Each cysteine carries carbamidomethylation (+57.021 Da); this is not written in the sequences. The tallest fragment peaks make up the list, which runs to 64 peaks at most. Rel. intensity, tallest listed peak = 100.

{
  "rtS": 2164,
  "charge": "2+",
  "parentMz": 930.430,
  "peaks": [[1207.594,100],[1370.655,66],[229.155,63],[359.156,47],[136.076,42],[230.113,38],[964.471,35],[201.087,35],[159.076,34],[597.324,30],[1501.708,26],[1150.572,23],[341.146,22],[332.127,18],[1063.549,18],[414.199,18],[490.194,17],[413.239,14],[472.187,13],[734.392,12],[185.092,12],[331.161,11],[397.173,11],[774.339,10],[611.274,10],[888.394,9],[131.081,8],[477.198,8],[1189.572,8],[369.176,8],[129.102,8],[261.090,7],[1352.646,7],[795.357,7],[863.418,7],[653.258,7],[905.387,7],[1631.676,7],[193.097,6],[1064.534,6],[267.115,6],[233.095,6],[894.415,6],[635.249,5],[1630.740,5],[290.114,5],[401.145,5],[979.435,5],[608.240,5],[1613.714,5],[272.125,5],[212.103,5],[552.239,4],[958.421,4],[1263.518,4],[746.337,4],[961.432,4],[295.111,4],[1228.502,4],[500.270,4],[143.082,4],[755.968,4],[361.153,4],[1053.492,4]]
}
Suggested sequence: SAAEMYGSVTEHPSPSPL - 0.99
Calculated mass: 1858.8407 Da; Explained intensity: 79%; Backbone bonds with an ion: 13 of 17; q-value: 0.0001; Organism: Homo sapiens; Neutral mass: 1858.845 Da; Cleavage: one end was not made by the enzyme
Annotation: 131.081 a(2); 136.076 immonium Y; 143.082 internal AA; 159.076 b(2); 185.092 internal PS; 201.087 internal AE; 212.103 b(3)-H2O; 229.155 y(2); 230.113 b(3); 233.095 internal EM-CO; 261.090 internal EM; 267.115 internal MY-CO; 272.125 internal AAE; 295.111 internal MY; 331.161 a(4); 332.127 internal AEM; 341.146 b(4)-H2O; 359.156 b(4); 369.176 internal PSPS; 413.239 y(4); 472.187 b(5)-H2O; 490.194 b(5); 500.270 y(5); 597.324 y(6); 635.249 b(6)-H2O; 653.258 b(6); 863.418 y(8); 964.471 y(9); 1063.549 y(10); 1150.572 y(11); 1207.594 y(12); 1352.646 y(13)-H2O; 1370.655 y(13); 1501.708 y(14); 1630.740 y(15)

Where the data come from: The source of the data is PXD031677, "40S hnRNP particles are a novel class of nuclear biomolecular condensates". Sample origin: Homo sapiens. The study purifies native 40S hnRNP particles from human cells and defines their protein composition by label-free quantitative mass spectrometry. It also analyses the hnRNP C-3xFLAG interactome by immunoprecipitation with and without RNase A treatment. The proteins had been digested by trypsin.